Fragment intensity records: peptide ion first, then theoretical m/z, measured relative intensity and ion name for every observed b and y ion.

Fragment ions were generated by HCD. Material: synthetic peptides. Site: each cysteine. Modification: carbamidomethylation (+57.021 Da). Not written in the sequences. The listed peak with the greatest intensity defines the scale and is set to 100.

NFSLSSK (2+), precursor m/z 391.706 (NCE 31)
147.113	30	y1
234.145	42	y2
262.119	9	b2
321.177	100	y3
349.151	2	b3
434.261	54	y4
521.293	87	y5
668.361	17	y6

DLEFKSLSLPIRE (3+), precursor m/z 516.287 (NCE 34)
148.060	4	y1
229.118	14	b2
257.653	38	y4(2+)
304.162	4	y2
314.195	2	y5(2+)
358.161	8	b3
417.246	9	y3
505.229	3	b4
514.298	100	y4
521.816	6	y9(2+)
595.351	4	y10(2+)
627.382	7	y5
633.324	1	b5
659.872	7	y11(2+)
714.414	15	y6
716.414	1	y12(2+)
720.356	3	b6
827.499	4	y7
833.440	2	b7
914.531	10	y8
920.472	6	b8

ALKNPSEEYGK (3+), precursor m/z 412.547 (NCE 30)
147.113	39	y1
185.128	27	b2
204.134	75	y2
313.223	15	b3
367.198	85	y3
405.187	20	y7(2+)
427.266	90	b4
462.209	4	y8(2+)
496.240	37	y4
526.256	45	y9(2+)
582.798	5	y10(2+)
625.283	86	y5
712.315	33	y6
809.368	100	y7
923.411	39	y8

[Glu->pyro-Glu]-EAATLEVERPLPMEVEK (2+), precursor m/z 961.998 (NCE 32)
147.113	70	y1
254.114	10	b3
276.155	77	y2
355.161	100	b4
375.224	58	y3
468.245	33	b5
491.254	8	b9(2+)
504.266	27	y4
539.780	3	b10(2+)
549.802	6	y9(2+)
597.288	36	b6
614.324	3	y10(2+)
635.307	7	y5
644.848	2	b12(2+)
663.858	13	y11(2+)
696.356	10	b7
728.379	8	y12(2+)
732.360	67	y6
784.921	7	y13(2+)
835.445	5	y14(2+)
870.964	3	y15(2+)
942.496	20	y8
981.500	42	b9
1078.553	5	b10
1098.598	15	y9
1191.637	91	b11
1227.640	19	y10
1326.709	20	y11
1419.730	18	b13
1455.751	24	y12
1548.773	75	b14
1568.835	8	y13
1647.841	23	b15
1776.884	20	b16

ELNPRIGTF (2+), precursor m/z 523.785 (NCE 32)
166.086	33	y1
243.134	10	b2
267.134	8	y2
345.700	9	y6(2+)
357.177	2	b3
402.722	2	y7(2+)
593.341	9	y5
610.331	3	b5
690.393	100	y6
780.436	2	b7
804.436	63	y7
881.484	3	b8
917.520	1	y8

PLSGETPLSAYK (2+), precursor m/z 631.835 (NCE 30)
147.113	5	y1
211.144	38	b2
298.176	13	b3
310.176	7	y2
355.198	2	b4
381.213	4	y3
468.245	9	y4
484.240	4	b5
581.329	1	y5
585.288	5	b6
678.382	26	y6
779.430	13	y7
795.425	2	b8
908.472	4	y8
953.494	3	b10
965.494	18	y9
1052.526	100	y10
1165.610	20	y11

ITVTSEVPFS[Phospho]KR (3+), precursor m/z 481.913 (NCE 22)
215.139	35	b2
303.214	2	y2
357.670	9	y5(2+)
407.205	6	y6(2+)
471.726	2	y7(2+)
515.242	10	y8(2+)
565.766	35	y9(2+)
615.300	100	y10(2+)
631.330	3	b6
665.824	81	y11(2+)
714.333	18	y5
813.402	3	y6
1029.476	2	y8
1130.524	1	y9

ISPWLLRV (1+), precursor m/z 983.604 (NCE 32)
274.187	18	y2
387.271	17	y3
484.255	70	b4
500.355	15	y4
597.340	81	b5
710.424	30	b6
783.488	32	y6
866.525	100	b7
870.520	7	y7

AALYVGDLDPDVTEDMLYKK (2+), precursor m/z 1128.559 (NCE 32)
143.081	4	b2
147.113	6	y1
256.166	65	b3
275.208	7	y2
419.229	32	b4
438.271	8	y3
518.297	14	b5
551.355	6	y4
669.834	7	y11(2+)
682.396	14	y5
690.346	7	b7
797.423	7	y6
803.430	3	b8
869.914	3	y15(2+)
918.457	3	b9
919.448	6	y16(2+)
926.465	6	y7
1000.980	4	y17(2+)
1027.513	16	y8
1126.581	13	y9
1241.608	4	y10
1338.661	100	y11
1453.688	25	y12
1566.772	12	y13
1681.799	5	y14
1738.820	25	y15
1837.889	11	y16

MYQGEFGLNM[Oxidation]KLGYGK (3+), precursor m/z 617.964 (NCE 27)
147.113	3	y1
204.134	7	y2
295.111	21	b2
423.170	8	b3
424.219	9	y4
463.742	7	y8(2+)
537.303	6	y5
548.795	11	y10(2+)
622.329	31	y11(2+)
686.850	7	y12(2+)
715.361	100	y13(2+)
779.390	81	y14(2+)
812.433	2	y7
860.922	56	y15(2+)
926.476	7	y8
1096.582	7	y10
1243.650	7	y11

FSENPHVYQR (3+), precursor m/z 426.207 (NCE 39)
175.119	100	y1
303.178	10	y2
351.688	41	y5(2+)
400.214	12	y6(2+)
466.241	53	y3
565.309	83	y4
702.368	37	y5
799.421	37	y6
913.464	6	y7

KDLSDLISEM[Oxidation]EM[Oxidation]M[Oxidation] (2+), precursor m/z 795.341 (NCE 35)
166.053	100	y1
244.129	18	b2
313.089	66	y2
357.213	23	b3
442.131	9	y3
444.245	8	b4
559.272	26	b5
589.167	11	y4
672.356	35	b6
785.440	33	b7
805.241	6	y6
872.472	4	b8
1001.515	9	b9
1148.550	4	b10

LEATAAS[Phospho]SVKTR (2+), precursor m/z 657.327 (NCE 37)
175.119	22	y1
243.134	100	b2
276.167	16	y2
314.171	23	b3
404.262	16	y3
415.219	5	b4
450.221	4	y8(2+)
500.745	3	y9(2+)
503.330	8	y4
536.263	3	y10(2+)
590.362	23	y5
757.360	6	y6
899.435	6	y8
1000.482	3	y9
1071.519	3	y10

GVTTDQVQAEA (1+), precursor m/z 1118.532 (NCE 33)
157.097	13	b2
258.145	41	b3
359.193	12	b4
418.193	35	y4
474.219	61	b5
517.262	43	y5
602.278	98	b6
645.320	11	y6
701.346	100	b7
829.405	25	b8
900.442	26	b9